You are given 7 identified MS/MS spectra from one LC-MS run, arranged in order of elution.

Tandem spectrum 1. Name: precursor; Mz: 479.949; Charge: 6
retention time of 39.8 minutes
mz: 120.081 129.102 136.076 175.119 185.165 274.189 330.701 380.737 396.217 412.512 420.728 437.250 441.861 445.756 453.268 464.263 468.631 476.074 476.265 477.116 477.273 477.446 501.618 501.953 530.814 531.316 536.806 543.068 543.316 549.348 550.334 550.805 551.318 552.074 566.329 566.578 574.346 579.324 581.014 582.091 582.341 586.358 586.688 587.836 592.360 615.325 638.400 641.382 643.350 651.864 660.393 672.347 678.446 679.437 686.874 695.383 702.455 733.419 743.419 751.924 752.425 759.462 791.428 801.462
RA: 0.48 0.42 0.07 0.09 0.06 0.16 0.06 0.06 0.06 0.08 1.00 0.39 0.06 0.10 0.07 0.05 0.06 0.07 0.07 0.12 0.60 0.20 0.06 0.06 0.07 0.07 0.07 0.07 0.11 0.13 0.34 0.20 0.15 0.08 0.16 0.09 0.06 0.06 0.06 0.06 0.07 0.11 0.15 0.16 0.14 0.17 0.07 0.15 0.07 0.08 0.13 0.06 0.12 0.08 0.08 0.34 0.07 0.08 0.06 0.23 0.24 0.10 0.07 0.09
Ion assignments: 120.08 -> F immonium | 136.08 -> Y immonium | 175.12 -> y1 | 274.19 -> y2 | 420.73 -> b7²⁺ | 437.25 -> y3 | 468.63 -> y11³⁺ | 477.12 -> p-NH3⁶⁺ | 477.27 -> b8²⁺ | 549.35 -> y13³⁺ | 550.33 -> y4 | 550.81 -> b9²⁺ | 574.35 -> y9²⁺ | 592.36 -> y14³⁺ | 615.33 -> b10²⁺ | 638.40 -> y10²⁺ | 641.38 -> y15³⁺ | 672.35 -> b11²⁺ | 695.38 -> b17³⁺ | 702.46 -> y11²⁺ | 791.43 -> b13-H2O²⁺
First choice: PRRAPFDLFENKKKKNNIKLYVR
Estimated confidence: 99%

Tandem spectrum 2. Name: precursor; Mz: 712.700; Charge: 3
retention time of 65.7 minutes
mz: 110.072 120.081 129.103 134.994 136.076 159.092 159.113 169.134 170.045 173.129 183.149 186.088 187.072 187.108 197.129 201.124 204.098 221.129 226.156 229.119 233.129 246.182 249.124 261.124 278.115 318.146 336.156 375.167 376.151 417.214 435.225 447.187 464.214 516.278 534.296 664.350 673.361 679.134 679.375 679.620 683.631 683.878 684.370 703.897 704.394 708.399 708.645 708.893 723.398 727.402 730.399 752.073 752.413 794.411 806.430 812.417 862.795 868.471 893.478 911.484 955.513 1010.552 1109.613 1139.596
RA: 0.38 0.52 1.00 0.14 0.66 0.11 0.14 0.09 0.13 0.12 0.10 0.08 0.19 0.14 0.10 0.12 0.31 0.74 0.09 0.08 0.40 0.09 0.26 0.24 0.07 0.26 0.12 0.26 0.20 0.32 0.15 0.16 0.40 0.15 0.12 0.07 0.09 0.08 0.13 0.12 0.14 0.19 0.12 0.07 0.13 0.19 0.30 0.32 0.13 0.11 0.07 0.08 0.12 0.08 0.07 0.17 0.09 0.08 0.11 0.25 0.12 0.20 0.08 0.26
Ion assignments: 120.08 -> F immonium | 136.08 -> Y immonium | 186.09 -> y2-H2O | 187.07 -> y2-NH3 | 204.10 -> y2 | 221.13 -> a2 | 249.12 -> b2 | 318.15 -> b3-H2O | 336.16 -> b3 | 375.17 -> int(PYN) | 417.21 -> b4-H2O | 435.23 -> b4 | 447.19 -> y4-NH3 | 464.21 -> y4 | 516.28 -> b5-H2O | 534.30 -> b5 | 664.35 -> b13-H2O²⁺ | 673.36 -> b13²⁺
First choice: TFSVVPSPKVSDTVVEPYNA
Estimated confidence: 90%

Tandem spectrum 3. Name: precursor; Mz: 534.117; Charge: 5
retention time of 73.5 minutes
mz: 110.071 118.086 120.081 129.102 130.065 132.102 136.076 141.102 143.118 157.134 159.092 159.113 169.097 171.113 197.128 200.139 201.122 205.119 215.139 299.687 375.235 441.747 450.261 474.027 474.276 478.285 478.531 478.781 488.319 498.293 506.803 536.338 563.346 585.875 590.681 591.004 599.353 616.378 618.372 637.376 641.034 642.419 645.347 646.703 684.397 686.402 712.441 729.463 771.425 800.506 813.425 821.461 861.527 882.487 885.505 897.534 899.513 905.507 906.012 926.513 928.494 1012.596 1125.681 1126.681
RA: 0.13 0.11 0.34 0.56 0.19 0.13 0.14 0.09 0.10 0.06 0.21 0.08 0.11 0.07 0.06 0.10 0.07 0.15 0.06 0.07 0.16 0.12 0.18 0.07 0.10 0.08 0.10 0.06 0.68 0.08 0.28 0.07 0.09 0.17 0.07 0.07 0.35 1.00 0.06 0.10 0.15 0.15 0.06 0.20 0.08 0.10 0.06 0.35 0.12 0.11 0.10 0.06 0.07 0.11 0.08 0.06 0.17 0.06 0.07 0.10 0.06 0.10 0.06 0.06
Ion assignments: 118.09 -> y1 | 141.10 -> b3-H2O²⁺ | 143.12 -> int(LG-CO) | 159.09 -> W immonium | 169.10 -> int(PA) | 171.11 -> int(LG) | 201.12 -> y2-H2O | 299.69 -> y5-H2O²⁺ | 375.24 -> y3 | 441.75 -> b8-NH3²⁺ | 450.26 -> b8²⁺ | 488.32 -> y4 | 498.29 -> b9-NH3²⁺ | 506.80 -> b9²⁺ | 563.35 -> b10²⁺ | 599.35 -> y5-NH3 | 616.38 -> y5 | 646.70 -> b17³⁺ | 684.40 -> b18³⁺ | 712.44 -> y6-NH3 | 729.46 -> y6 | 800.51 -> y7 | 882.49 -> b8-NH3 | 885.51 -> b15²⁺ | 899.51 -> b8 | 1012.60 -> b9 | 1125.68 -> b10 | 1126.68 -> b10+i
First choice: KLGRICLDILKDKWSPALQIRTV
Estimated confidence: 90%

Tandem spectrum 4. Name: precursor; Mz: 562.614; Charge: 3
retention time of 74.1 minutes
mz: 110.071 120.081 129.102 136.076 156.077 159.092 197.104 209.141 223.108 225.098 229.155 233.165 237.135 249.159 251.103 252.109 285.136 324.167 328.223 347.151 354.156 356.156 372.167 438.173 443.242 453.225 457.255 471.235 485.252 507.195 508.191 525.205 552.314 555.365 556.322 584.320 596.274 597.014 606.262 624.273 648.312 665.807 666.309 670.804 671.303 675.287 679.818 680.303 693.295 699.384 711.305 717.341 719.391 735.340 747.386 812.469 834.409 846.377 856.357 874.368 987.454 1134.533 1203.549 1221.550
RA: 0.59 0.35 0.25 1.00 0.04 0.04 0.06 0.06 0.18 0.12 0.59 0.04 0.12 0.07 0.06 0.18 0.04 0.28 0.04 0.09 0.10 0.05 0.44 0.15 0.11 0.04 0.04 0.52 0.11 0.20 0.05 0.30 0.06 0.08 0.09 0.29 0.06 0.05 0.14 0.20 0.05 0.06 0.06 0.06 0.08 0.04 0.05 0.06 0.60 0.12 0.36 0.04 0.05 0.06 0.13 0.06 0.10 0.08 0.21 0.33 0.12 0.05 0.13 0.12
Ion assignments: 110.07 -> H immonium | 120.08 -> F immonium | 136.08 -> Y immonium | 197.10 -> int(SH-CO) | 209.14 -> int(HV-CO) | 223.11 -> int(SY-CO) | 225.10 -> int(SH) | 229.16 -> y2 | 237.14 -> int(HV) | 251.10 -> int(SY) | 252.11 -> b2 | 324.17 -> int(SHV) | 328.22 -> y3 | 347.15 -> b7-H2O²⁺ | 354.16 -> int(FSH-H2O) | 356.16 -> b7²⁺ | 372.17 -> int(FSH) | 438.17 -> b4 | 471.24 -> int(FSHV) | 485.25 -> int(LFSH) | 507.20 -> b5-H2O | 525.21 -> b5 | 552.31 -> y5 | 596.27 -> a6 | 606.26 -> b6-H2O | 624.27 -> b6 | 670.80 -> b12-H2O²⁺ | 671.30 -> b12-NH3²⁺ | 693.30 -> b7-H2O | 699.38 -> y6 | 711.31 -> b7 | 812.47 -> y7 | 846.38 -> a8 | 856.36 -> b8-H2O | 874.37 -> b8 | 987.45 -> b9 | 1203.55 -> b11-H2O | 1221.55 -> b11
First choice: HNGESVSYLFSHVPL
Estimated confidence: 99%

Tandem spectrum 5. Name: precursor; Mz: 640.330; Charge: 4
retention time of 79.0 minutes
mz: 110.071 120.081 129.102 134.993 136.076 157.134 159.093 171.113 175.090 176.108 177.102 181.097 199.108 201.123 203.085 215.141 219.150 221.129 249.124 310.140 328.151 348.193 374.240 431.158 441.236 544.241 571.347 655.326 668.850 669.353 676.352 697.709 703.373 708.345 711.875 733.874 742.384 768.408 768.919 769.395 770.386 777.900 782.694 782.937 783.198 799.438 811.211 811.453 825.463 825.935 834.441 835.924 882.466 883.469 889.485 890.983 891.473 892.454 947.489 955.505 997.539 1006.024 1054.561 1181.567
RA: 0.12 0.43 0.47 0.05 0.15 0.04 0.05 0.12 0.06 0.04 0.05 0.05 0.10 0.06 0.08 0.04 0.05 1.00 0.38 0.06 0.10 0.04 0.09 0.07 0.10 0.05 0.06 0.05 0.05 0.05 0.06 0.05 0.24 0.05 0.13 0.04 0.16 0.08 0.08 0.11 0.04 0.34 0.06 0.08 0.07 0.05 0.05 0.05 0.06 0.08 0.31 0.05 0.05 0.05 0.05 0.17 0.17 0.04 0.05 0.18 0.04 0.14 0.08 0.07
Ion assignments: 120.08 -> F immonium | 171.11 -> int(PT-CO) | 175.09 -> int(VC-CO) | 181.10 -> int(PT-H2O) | 199.11 -> int(PT) | 203.09 -> int(VC) | 221.13 -> a2 | 249.12 -> b2 | 310.14 -> int(PTE-H2O) | 328.15 -> int(PTE) | 348.19 -> b3 | 374.24 -> y3 | 431.16 -> int(CPTE) | 441.24 -> int(PTEI) | 668.85 -> y11²⁺ | 669.35 -> y11²⁺+i | 703.37 -> y18³⁺ | 733.87 -> y12-NH3²⁺ | 742.38 -> y12²⁺ | 769.40 -> y13-NH3²⁺ | 777.90 -> y13²⁺ | 825.94 -> y14-NH3²⁺ | 834.44 -> y14²⁺ | 882.47 -> y15-NH3²⁺ | 889.49 -> y7-H2O | 890.98 -> y15²⁺ | 955.51 -> y16²⁺ | 1006.02 -> y17²⁺ | 1054.56 -> y18²⁺
First choice: TFVCPTEIIAFSDRAEEFKKLN
Estimated confidence: 99%

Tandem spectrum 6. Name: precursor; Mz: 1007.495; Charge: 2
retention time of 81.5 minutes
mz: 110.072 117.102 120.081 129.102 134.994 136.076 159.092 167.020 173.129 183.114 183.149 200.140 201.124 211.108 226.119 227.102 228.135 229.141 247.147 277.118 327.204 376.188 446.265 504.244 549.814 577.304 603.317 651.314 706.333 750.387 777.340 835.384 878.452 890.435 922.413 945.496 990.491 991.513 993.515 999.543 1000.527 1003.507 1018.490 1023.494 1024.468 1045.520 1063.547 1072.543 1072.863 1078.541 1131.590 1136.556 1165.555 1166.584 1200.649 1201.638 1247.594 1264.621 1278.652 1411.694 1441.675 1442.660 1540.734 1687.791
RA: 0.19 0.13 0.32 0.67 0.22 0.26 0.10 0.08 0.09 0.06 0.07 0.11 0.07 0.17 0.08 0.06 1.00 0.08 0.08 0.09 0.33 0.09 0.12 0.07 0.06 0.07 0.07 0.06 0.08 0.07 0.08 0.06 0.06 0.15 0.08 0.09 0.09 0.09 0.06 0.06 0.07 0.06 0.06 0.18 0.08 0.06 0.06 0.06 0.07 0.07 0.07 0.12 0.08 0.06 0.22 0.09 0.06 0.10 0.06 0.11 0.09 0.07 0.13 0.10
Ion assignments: 120.08 -> F immonium | 200.14 -> a2 | 211.11 -> b2-NH3 | 228.14 -> b2 | 247.15 -> int(VF) | 277.12 -> int(FE) | 327.20 -> b3 | 376.19 -> int(VFE) | 446.27 -> y4 | 504.24 -> int(QVFE) | 577.30 -> y5 | 603.32 -> b5 | 706.33 -> y6 | 750.39 -> b6 | 835.38 -> y7 | 878.45 -> b7 | 922.41 -> y8 | 991.51 -> b8 | 1136.56 -> y10 | 1247.59 -> y11-NH3 | 1264.62 -> y11 | 1411.69 -> y12 | 1540.73 -> y13 | 1687.79 -> y14
First choice: VQVFEFQLTSEEMKAID
Estimated confidence: 99%

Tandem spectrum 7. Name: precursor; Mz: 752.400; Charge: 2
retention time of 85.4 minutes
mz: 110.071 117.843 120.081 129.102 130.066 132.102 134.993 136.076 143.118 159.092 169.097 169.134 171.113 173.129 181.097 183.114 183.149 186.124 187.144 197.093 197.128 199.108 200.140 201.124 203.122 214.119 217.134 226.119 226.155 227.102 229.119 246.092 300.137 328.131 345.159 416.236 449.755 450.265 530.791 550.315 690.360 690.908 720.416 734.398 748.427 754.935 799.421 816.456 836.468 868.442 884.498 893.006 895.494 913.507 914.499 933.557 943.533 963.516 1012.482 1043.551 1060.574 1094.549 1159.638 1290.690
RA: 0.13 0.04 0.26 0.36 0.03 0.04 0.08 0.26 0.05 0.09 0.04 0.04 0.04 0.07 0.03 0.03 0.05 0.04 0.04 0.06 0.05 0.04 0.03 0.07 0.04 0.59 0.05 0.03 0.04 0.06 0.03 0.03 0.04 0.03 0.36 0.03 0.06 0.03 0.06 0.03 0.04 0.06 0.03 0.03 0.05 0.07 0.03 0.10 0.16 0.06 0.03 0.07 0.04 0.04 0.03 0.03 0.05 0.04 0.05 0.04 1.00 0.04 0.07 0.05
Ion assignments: 110.07 -> H immonium | 120.08 -> F immonium | 169.13 -> int(VP-CO) | 186.12 -> a2 | 197.09 -> b2-NH3 | 197.13 -> int(VP) | 214.12 -> b2 | 246.09 -> int(NM) | 328.13 -> b3-NH3 | 345.16 -> b3 | 530.79 -> y8²⁺ | 748.43 -> int(PFPRLH) | 799.42 -> y6-NH3 | 816.46 -> y6 | 963.52 -> y7 | 1043.55 -> y8-NH3 | 1060.57 -> y8 | 1159.64 -> y9 | 1290.69 -> y10
First choice: VNMVPFPRLHFF
Estimated confidence: 90%

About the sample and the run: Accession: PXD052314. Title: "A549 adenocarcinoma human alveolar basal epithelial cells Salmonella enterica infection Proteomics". Organisms in this study: Escherichia coli and Homo sapiens. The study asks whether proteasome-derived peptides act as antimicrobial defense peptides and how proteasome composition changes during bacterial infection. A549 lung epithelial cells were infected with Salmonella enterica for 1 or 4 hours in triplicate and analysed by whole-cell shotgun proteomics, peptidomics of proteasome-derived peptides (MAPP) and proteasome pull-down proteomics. A549 cells infected with Salmonella enterica; MAPP proteasome-peptide isolation, proteasome pull-down and whole-cell extract; trypsin digestion for shotgun; label-free LC-MS/MS on Orbitrap Exploris 480. Sample preparation did not include digestion with a protease. The instrument was Orbitrap Exploris 480, and the fragmentation method was HCD.